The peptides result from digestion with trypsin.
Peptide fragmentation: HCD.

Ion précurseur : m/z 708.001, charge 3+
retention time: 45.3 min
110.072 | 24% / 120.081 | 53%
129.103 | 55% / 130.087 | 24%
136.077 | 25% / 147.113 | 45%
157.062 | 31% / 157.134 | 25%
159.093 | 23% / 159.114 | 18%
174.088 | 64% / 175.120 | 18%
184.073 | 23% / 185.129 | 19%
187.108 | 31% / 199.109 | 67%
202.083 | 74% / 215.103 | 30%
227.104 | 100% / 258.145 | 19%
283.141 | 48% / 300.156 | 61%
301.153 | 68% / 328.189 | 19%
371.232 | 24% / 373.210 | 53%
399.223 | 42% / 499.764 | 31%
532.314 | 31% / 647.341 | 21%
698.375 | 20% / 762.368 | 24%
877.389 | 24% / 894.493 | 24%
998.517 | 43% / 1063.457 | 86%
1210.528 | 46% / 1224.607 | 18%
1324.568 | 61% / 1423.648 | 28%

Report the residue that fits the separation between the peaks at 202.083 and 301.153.
The step is 99.070; valine (V) has residue mass 99.068 and matches it.

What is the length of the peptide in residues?
The peptide is 20 residues long.

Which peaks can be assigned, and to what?
120.081 imm. F | 129.103 y1-H2O | 130.087 y1-NH3 | 147.113 y1 | 157.134 AL-CO internal | 159.114 SV-CO internal | 174.088 a2 | 184.073 b2-H2O | 185.129 AL internal | 187.108 SV internal | 202.083 b2 | 215.103 DV internal | 258.145 y2-H2O | 283.141 b3-H2O | 300.156 ALD internal | 301.153 b3 | 328.189 LDV internal | 371.232 SVAL internal | 399.223 VALD internal | 532.314 y5 | 647.341 y6 | 762.368 y7 | 877.389 y8 | 1063.457 y10 | 1210.528 y11 | 1324.568 y12 | 1423.648 y13

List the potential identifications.
1. NSVALDVVNFGEN[+0.9840]DDGKAEK - 0.98

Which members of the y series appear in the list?
y1, y5, y6, y7, y8, y10, y11, y12 and y13.

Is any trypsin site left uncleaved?
Total missed: 1 (after K17).

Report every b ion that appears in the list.
b2 and b3.